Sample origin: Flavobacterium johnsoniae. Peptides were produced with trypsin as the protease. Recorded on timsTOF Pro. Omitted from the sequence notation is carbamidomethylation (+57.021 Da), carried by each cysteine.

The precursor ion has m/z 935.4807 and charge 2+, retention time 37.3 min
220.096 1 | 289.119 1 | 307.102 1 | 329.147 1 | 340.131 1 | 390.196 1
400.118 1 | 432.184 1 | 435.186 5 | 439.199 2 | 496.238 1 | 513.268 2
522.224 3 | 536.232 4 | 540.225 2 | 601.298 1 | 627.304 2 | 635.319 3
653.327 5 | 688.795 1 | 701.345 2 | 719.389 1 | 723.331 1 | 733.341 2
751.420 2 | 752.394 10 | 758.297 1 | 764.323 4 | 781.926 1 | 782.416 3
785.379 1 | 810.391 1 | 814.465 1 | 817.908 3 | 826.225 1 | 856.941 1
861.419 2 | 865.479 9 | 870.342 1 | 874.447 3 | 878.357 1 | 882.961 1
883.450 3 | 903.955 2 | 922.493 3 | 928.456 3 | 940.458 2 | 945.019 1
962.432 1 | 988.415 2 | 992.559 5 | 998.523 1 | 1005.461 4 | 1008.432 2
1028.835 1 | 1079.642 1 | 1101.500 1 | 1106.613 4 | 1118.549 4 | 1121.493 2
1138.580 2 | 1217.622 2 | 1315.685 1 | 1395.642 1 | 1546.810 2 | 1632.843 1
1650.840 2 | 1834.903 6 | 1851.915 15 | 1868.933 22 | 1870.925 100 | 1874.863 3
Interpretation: SN[+0.9840]HVTIVLGAINNTQSNS (confidence 85%)
Mods: deamidation on N2
Calculated mass: 1868.9228 Da
Precursor mass error: +12.8 ppm
Explained intensity: 28%
Backbone bonds with an ion: 12 of 17
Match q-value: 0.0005
Neutral mass: 1868.947 Da
Order taken from the database: S1-H3, T5-I6, A10-I11
Assignments: 220.096 -> y_2, 289.119 -> y_3-18, 340.131 -> b_3, 435.186 -> y_4, 439.199 -> b_4, 522.224 -> b_5-18, 536.232 -> y_5, 635.319 -> b_6-18, 653.327 -> b_6, 752.394 -> b_7, 764.323 -> y_7, 782.416 -> b_15^2, 865.479 -> b_8, 874.447 -> b_17-17^2, 882.961 -> b_17^2, 883.450 -> y_17-17^2, 922.493 -> b_9, 1005.461 -> y_10, 1101.500 -> y_11-17, 1106.613 -> b_11, 1118.549 -> y_11, 1217.622 -> y_12, 1546.810 -> b_15-17, 1632.843 -> b_16-18, 1650.840 -> b_16